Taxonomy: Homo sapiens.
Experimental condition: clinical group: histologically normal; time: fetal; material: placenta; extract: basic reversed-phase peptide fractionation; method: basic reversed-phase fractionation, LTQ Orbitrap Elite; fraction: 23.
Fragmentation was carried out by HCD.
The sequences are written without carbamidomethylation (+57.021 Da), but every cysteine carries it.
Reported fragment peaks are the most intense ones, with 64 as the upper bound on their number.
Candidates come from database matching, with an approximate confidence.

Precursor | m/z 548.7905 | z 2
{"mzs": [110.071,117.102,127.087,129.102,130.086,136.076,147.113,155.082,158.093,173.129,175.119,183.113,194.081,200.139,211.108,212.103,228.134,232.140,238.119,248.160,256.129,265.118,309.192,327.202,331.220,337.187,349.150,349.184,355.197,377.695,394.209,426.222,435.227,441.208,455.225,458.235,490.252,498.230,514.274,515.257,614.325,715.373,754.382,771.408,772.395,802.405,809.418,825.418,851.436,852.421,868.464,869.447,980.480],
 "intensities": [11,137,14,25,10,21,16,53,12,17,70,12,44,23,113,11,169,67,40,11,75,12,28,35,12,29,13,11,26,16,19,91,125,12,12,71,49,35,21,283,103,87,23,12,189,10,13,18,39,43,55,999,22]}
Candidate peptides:
1. VQPGTVGPQ(+0.98)GR [secure]
PTMs: deamidation on Q9; Precursor mass error: -0.8 ppm; Source protein: Collagen alpha-2(IV) chain (COL4A2, P08572); Protein's organism: Homo sapiens; Observed mass: 1095.566 Da
Matched peaks:
- int(PG-28), 127.087
- int(PG), 155.082
- y1-17, 158.093
- y1, 175.119
- a2, 200.139
- b2-17, 211.108
- b2, 228.134
- y2, 232.140
- int(PGT-18), 238.119
- int(PGT), 256.129
- y7-18^2+, 349.184
- int(PGTV), 355.197
- y8-18^2+, 377.695
- y9-18^2+, 426.222
- y9^2+, 435.227
- y4-17, 441.208
- y4, 458.235
- y10-18^2+, 490.252
- y5-17, 498.230
- y5, 515.257
- y6, 614.325
- y7, 715.373
- y8-18, 754.382
- y8, 772.395
- y9-18, 851.436
- y9-17, 852.421
- y9, 869.447
- y10-17, 980.480